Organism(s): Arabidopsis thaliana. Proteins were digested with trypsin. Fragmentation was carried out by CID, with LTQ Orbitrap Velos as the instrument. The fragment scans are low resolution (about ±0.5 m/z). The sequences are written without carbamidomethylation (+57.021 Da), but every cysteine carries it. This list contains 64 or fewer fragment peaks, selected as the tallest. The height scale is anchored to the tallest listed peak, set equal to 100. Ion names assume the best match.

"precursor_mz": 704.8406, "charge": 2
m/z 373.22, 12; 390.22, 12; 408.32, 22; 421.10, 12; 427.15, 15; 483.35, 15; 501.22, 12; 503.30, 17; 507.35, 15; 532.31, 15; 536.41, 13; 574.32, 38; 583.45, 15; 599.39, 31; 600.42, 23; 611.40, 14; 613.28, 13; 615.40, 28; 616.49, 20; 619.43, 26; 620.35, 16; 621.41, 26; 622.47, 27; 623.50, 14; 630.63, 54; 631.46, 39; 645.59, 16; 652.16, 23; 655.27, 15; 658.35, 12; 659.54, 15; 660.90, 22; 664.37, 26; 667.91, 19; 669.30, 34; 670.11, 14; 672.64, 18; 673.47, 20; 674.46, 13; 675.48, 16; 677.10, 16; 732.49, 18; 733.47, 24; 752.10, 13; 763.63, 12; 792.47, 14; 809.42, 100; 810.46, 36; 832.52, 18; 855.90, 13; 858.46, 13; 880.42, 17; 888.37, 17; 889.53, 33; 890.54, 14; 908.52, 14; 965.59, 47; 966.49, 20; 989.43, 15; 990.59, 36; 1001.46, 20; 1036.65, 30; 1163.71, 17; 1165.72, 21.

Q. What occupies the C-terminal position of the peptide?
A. Residue: lysine (K).

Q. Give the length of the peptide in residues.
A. Length: 13 residues.

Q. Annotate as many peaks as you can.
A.
y3 408.32
y4 507.35
y5 621.41
y7 809.42
y8 908.52
y9 965.59
y10 1036.65
y11 1165.72
b3 373.22
b5 501.22
b10 1001.46
y7-NH3 792.47
b4-NH3 427.15
b5-H2O or y9++ 483.35
y11++ or b6-NH3 583.45
y7 iso1 810.46
y9 iso1 966.49

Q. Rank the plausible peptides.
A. DQEAGVTSNVFNK, high, 99%

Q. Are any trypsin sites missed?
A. None were missed.